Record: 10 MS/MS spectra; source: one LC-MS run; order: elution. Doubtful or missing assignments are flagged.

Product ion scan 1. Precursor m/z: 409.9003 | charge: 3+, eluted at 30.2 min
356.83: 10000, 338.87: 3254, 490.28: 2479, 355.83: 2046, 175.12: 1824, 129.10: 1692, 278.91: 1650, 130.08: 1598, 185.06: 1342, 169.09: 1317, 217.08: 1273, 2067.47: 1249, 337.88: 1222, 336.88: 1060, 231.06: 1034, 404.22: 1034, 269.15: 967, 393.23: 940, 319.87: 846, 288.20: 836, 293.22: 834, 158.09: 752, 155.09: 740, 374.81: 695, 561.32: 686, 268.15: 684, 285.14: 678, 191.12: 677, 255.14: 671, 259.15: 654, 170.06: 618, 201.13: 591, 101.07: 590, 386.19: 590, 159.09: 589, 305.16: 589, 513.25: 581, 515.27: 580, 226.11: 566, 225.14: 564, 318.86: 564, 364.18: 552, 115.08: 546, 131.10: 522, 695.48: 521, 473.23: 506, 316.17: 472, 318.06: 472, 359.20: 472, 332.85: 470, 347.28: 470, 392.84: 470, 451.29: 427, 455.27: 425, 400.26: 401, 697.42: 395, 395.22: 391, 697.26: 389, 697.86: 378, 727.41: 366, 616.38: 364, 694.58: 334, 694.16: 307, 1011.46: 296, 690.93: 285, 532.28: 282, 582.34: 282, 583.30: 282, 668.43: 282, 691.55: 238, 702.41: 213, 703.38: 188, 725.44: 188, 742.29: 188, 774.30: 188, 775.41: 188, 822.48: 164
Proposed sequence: no peptide assigned

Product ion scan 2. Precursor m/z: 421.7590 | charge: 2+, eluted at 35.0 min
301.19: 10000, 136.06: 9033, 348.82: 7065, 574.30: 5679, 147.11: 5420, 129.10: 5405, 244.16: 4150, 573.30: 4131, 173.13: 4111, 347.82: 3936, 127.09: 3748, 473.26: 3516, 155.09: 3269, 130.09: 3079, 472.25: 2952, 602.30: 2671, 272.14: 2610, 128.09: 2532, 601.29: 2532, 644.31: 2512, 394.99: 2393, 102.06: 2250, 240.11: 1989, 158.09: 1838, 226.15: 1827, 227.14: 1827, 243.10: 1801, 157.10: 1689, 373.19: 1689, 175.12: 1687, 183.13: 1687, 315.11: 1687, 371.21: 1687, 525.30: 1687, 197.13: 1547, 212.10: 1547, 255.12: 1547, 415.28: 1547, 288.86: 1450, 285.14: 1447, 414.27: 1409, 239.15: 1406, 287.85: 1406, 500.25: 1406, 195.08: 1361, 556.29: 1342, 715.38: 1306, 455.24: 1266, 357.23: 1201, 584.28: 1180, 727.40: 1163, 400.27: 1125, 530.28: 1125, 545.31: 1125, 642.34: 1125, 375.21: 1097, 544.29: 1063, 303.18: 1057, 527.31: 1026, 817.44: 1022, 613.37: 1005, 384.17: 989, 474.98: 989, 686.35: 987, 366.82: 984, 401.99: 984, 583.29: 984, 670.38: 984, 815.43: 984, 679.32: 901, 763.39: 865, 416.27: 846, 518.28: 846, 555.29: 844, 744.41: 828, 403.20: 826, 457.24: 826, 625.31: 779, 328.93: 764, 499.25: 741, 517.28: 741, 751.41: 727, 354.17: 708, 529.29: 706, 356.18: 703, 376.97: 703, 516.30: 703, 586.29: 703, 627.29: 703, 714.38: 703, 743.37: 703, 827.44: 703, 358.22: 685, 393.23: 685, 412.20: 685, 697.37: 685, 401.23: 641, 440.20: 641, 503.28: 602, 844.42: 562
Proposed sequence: unassigned

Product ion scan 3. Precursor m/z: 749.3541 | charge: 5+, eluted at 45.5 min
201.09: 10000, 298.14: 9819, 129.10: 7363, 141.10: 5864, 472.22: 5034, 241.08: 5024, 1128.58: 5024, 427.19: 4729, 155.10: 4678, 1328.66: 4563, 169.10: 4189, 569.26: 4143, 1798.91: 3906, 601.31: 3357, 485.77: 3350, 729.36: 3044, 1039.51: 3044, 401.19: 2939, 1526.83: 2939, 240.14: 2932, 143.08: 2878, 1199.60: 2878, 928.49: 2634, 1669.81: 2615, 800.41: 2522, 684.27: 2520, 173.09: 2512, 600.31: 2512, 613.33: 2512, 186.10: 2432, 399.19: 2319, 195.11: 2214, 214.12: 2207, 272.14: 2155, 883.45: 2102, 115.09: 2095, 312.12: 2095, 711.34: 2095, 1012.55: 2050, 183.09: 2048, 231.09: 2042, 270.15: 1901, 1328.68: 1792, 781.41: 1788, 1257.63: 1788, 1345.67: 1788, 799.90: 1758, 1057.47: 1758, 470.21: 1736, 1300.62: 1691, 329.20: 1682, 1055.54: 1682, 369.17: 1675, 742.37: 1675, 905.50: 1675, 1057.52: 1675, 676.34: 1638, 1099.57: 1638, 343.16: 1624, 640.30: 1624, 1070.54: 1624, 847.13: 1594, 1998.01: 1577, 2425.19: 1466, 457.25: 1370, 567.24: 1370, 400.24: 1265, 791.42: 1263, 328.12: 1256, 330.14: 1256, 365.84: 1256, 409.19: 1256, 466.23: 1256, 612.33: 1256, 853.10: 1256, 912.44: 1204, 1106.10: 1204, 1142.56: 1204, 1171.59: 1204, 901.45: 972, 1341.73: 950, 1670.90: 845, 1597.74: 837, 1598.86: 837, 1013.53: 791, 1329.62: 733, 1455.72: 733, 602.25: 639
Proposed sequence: unknown

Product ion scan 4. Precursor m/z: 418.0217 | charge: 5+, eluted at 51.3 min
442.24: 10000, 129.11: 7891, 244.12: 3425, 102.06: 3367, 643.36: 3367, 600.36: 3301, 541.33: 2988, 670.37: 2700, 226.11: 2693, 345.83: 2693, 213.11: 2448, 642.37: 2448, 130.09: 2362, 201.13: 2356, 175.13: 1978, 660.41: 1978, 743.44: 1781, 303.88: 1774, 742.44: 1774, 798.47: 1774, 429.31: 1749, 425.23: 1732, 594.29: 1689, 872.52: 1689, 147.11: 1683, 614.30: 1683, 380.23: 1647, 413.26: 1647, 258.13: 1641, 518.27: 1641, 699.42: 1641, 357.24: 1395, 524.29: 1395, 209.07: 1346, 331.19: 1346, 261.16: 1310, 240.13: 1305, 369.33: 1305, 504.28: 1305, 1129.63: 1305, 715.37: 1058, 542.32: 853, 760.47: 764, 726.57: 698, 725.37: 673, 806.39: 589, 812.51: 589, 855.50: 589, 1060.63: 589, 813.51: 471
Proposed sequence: unknown

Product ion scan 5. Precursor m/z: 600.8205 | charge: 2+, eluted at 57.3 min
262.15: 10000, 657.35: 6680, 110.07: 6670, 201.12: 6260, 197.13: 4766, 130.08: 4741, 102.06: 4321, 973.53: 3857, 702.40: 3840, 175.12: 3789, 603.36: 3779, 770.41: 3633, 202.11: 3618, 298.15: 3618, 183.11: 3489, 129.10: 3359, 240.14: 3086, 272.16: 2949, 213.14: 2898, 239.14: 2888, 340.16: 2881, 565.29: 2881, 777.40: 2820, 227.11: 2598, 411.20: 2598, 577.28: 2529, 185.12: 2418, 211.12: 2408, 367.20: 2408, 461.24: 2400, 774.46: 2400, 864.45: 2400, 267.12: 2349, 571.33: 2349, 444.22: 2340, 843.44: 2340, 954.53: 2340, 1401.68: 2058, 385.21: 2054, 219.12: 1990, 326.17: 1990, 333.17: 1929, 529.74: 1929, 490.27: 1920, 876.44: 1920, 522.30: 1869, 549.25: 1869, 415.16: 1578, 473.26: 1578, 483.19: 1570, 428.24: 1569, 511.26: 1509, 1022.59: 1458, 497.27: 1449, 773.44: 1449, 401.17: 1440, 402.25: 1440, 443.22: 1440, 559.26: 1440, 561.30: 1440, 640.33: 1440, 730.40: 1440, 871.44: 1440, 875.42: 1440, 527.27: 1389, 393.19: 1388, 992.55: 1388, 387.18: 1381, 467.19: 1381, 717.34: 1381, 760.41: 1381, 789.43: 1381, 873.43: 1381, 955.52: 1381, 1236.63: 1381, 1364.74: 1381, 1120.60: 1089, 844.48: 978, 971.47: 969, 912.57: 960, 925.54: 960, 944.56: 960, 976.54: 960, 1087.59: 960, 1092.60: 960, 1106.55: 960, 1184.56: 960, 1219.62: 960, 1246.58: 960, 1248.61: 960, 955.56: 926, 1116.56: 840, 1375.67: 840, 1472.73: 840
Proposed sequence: unknown

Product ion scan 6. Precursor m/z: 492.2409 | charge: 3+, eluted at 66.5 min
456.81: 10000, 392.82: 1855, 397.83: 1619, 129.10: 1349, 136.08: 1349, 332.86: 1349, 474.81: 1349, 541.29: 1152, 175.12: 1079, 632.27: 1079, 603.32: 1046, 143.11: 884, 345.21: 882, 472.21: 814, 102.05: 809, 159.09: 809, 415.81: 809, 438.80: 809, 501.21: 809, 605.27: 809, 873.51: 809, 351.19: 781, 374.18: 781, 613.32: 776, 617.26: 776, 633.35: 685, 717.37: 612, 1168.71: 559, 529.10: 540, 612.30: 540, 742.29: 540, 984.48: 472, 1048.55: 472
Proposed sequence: no reliable match

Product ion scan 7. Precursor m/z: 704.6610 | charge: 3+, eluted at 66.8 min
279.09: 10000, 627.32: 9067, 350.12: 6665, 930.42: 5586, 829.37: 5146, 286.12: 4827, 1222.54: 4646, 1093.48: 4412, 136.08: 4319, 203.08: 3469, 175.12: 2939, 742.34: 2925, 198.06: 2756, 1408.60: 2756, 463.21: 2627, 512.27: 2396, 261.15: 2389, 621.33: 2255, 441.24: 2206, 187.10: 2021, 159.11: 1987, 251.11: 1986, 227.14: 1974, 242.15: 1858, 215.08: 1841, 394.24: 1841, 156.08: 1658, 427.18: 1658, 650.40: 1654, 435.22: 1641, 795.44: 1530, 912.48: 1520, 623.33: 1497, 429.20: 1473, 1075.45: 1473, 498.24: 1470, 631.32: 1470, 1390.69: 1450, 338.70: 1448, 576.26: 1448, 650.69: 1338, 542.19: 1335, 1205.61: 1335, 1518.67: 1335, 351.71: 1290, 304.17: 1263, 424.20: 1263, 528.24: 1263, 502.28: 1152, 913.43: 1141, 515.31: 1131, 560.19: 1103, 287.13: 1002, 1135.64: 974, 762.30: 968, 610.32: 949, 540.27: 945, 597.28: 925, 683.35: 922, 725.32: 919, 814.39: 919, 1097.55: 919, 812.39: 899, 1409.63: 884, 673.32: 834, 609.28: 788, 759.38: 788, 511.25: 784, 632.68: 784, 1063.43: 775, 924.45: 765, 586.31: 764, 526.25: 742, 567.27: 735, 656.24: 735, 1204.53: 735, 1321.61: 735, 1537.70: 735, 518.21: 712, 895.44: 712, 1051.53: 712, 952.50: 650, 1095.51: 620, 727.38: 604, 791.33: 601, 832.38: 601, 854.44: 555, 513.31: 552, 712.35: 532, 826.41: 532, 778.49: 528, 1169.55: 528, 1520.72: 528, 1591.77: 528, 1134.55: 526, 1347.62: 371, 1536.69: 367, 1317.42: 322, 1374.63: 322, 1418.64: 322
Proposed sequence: no confident match

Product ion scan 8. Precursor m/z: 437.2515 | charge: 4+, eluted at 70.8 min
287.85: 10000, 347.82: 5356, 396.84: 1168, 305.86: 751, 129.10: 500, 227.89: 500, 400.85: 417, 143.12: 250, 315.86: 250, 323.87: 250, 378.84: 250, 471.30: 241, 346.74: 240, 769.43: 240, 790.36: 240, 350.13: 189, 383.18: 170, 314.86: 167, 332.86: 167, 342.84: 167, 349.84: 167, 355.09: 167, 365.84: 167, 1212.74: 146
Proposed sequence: no reliable match

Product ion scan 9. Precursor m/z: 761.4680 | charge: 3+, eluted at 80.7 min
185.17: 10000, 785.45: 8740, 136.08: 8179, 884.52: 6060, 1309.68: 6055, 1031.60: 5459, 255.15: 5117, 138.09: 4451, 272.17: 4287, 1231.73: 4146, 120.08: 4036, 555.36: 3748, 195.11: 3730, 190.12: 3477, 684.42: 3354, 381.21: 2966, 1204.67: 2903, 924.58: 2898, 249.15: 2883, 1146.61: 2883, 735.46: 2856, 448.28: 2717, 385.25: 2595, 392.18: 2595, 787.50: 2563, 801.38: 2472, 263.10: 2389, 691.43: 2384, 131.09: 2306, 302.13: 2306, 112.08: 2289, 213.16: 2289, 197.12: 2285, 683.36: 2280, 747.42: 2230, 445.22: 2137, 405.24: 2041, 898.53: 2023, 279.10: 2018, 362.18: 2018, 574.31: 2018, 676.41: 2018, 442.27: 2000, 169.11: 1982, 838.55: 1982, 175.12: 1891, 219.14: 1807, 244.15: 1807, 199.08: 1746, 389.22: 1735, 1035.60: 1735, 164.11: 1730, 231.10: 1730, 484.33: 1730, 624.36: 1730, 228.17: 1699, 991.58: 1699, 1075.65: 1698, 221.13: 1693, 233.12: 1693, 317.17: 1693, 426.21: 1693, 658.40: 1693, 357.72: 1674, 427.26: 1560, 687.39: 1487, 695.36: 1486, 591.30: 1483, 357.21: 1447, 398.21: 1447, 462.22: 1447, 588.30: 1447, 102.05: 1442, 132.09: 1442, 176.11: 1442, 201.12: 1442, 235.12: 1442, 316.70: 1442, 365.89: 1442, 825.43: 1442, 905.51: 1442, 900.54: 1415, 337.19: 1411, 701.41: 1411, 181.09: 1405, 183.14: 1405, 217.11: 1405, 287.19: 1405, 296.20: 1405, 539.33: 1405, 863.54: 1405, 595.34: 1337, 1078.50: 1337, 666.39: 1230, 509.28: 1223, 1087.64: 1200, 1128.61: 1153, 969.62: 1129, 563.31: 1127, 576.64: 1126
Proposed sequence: no confident match

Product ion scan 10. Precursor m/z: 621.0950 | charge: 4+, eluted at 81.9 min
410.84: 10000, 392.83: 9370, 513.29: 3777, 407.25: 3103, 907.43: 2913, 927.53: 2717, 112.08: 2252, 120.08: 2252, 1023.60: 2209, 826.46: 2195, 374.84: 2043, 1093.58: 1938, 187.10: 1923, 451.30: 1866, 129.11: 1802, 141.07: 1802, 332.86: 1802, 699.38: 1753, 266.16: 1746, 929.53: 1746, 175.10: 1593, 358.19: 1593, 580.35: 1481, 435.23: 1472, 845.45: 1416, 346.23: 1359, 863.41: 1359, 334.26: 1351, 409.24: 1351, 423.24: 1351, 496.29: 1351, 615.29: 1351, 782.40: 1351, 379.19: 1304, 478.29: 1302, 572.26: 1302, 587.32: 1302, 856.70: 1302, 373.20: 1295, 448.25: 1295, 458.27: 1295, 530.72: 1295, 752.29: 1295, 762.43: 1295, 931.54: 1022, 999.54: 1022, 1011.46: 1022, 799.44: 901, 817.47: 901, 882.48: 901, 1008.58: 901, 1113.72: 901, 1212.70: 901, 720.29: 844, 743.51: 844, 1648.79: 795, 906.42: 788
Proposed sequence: no reliable match

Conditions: The sample was prepared from Corynebacterium glutamicum ATCC 13032. Recorded for this sample: strain: ATCC 13032; genotype: wild type; material: cells; medium: glucose minimal medium; time: late exponential phase; treatment: regular iron; dose: 36 µM iron. The digesting enzyme was trypsin. Run on TripleTOF 6600.